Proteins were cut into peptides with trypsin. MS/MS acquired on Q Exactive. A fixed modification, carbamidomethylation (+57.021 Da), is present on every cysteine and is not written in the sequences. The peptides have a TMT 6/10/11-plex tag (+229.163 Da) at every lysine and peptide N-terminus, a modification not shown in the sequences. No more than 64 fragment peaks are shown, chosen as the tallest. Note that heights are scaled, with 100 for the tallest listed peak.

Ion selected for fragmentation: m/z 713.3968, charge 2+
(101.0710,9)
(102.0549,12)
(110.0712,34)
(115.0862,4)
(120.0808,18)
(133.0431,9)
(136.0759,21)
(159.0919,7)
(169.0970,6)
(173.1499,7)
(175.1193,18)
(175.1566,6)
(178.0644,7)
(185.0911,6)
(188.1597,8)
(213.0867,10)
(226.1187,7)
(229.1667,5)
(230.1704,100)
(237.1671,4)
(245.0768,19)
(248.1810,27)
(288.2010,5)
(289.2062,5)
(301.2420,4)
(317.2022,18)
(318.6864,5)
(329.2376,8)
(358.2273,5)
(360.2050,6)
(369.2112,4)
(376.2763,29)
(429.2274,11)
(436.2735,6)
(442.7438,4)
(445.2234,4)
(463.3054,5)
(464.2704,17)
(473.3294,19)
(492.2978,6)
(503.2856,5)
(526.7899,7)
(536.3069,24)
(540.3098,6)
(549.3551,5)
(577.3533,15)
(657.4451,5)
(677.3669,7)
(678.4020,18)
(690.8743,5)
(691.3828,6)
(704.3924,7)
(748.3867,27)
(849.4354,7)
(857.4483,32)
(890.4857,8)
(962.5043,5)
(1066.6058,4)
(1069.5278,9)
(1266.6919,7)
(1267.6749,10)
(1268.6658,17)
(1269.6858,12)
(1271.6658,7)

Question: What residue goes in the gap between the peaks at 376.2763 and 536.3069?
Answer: Delta = 160.0306; match: cysteine (C) with carbamidomethylation (residue mass 160.0306).

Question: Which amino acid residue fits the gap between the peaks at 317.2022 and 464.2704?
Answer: Here the gap is 147.0682, a match for phenylalanine (F) with its residue mass of 147.0684.

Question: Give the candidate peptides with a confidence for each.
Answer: SFLTPDCK - 99%

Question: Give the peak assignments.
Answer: 120.0808 is imm(F) | 133.0431 is imm(C(cam)) | 230.1704 is whole tag | 289.2062 is a1 | 317.2022 is b1 | 376.2763 is y1 | 436.2735 is a2 | 464.2704 is b2 | 536.3069 is y2 | 549.3551 is a3 | 577.3533 is b3 | 678.4020 is b4 | 704.3924 is parent-H2O^2 | 748.3867 is y4 | 849.4354 is y5 | 890.4857 is b6

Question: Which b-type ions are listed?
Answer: b1, b2, b3, b4 and b6.

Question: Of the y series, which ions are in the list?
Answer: y1, y2, y4 and y5.

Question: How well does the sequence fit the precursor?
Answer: Calc. m/z 713.3942, error +3.6 ppm.